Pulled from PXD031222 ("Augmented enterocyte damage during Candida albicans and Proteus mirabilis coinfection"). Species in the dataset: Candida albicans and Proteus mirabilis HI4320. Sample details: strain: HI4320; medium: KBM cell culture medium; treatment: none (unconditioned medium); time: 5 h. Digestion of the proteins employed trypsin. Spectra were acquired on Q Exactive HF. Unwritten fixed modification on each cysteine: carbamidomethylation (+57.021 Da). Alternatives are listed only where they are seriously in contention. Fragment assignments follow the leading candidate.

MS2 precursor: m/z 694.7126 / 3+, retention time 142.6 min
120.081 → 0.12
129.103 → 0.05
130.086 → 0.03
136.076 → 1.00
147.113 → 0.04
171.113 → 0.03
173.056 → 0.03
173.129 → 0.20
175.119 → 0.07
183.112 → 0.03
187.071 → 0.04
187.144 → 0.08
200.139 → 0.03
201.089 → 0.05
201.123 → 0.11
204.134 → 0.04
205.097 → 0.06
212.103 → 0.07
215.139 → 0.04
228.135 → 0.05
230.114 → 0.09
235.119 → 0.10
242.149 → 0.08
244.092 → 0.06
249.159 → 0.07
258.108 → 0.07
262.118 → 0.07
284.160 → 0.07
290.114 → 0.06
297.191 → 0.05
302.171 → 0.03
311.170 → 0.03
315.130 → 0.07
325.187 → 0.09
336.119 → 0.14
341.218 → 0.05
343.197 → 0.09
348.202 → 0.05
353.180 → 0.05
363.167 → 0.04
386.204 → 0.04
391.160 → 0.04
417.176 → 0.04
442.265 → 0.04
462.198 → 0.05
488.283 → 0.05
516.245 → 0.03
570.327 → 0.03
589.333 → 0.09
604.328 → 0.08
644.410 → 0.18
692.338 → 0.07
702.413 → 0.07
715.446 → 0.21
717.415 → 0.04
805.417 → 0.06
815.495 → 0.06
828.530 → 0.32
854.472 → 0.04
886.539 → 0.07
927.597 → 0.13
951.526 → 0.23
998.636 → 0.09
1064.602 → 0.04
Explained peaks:
129.103 → y1-H2O
130.086 → y1-NH3
136.076 → immonium Y
147.113 → y1
173.056 → b2
212.103 → internal GAT-H2O
230.114 → internal GAT
242.149 → internal LGA
325.187 → internal TIQ-H2O
336.119 → b3
341.218 → internal IQV
343.197 → internal TIQ
348.202 → internal IPH
442.265 → internal TIQV
604.328 → y5
692.338 → internal PHITNE
717.415 → y6
854.472 → y7
951.526 → y8
1064.602 → y9
Assignment: GDYLGATIQVIPHITNEIK
Chance of being right: 90%
PTMs: none; Theoretical neutral mass: 2081.1157 Da; Precursor error: +0.1 ppm; Intensity explained: 42%; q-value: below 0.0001; Protein match: CTP synthase (pyrG, B4EUF6); Precursor neutral mass: 2081.116 Da; Residues the ladder does not order: G1-D2, L4-V10, T15-I18
Probably co-isolated: FGGEAVLAGSIIVR, charge 2, m/z 694.90; its peaks: y1 175.119, b2 205.097, b3 262.118, b4 391.160, b5 462.198, y6 644.410, y7 715.446, y8 828.530, y9 927.597, y10 998.636